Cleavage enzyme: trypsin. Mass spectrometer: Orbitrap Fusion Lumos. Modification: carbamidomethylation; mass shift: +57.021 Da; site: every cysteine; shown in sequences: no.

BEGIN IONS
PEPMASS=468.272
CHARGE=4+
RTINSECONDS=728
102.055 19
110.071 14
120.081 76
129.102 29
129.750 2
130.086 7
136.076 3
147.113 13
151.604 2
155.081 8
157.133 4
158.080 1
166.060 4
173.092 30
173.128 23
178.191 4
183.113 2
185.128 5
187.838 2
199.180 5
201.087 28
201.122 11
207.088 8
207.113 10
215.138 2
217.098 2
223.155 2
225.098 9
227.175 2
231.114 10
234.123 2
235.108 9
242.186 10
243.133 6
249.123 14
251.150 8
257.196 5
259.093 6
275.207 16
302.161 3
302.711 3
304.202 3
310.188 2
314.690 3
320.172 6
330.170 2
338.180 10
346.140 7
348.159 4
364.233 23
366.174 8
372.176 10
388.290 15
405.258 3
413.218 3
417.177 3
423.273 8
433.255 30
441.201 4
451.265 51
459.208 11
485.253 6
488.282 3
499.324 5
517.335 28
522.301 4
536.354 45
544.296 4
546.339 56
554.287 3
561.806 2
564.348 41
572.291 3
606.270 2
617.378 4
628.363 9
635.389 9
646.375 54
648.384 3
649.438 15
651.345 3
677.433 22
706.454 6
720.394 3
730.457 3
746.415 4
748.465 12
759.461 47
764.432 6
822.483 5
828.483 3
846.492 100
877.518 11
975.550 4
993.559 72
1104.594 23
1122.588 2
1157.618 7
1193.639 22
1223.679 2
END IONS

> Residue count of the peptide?
It has 16 residues.

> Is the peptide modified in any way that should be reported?
The answer is no.

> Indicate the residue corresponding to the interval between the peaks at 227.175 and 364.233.
The peaks are 137.058 apart, matching histidine (H) with residue mass 137.059.

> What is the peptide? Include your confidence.
IIHSLIAEFSLEELKK [very high, 99%]

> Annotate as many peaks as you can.
147.113: y1, 275.207: y2, 388.290: y3, 517.335: y4, 646.375: y5, 759.461: y6, 846.492: y7, 993.559: y8, 561.806: y9(2+), 1193.639: y10, 227.175: b2, 364.233: b3, 451.265: b4, 564.348: b5, 677.433: b6, 748.465: b7, 877.518: b8, 129.102: y1-H2O, 130.086: y1-NH3, 257.196: y2-H2O, 499.324: y4-H2O, 628.363: y5-H2O, 314.690: y5-H2O(2+), 828.483: y7-H2O, 975.550: y8-H2O, 488.282: y8-H2O(2+), 1104.594: y9-H2O, 433.255: b4-H2O, 546.339: b5-H2O, 730.457: b7-H2O, 199.180: a2, 423.273: a4, 536.354: a5, 649.438: a6, 157.133: internal-IA-CO, 173.092: internal-AE-CO, 173.128: internal-SL-CO, 183.113: internal-SL-H2O, 185.128: internal-IA, 201.087: internal-AE, 201.122: internal-SL, 207.088: internal-HS-H2O, 207.113: internal-FS-CO, 215.138: internal-LE-CO, 217.098: internal-FS-H2O, 223.155: internal-IH-CO, 225.098: internal-HS, 235.108: internal-FS, 242.186: internal-LK, 243.133: internal-LE, 251.150: internal-IH, 259.093: internal-EE, 320.172: internal-IHS-H2O, 338.180: internal-IHS, 372.176: internal-LEE, 459.208: internal-SLEE, 102.055: Imm-E, 110.071: Imm-H, 120.081: Imm-F

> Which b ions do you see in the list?
b2, b3, b4, b5, b6, b7 and b8.

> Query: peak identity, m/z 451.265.
m/z 451.265, ion b4, the first 4 residues (IIHS), charge 1+.

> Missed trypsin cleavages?
1; cleavage was missed after K15.

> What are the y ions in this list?
y1, y2, y3, y4, y5, y6, y7, y8, y9 and y10.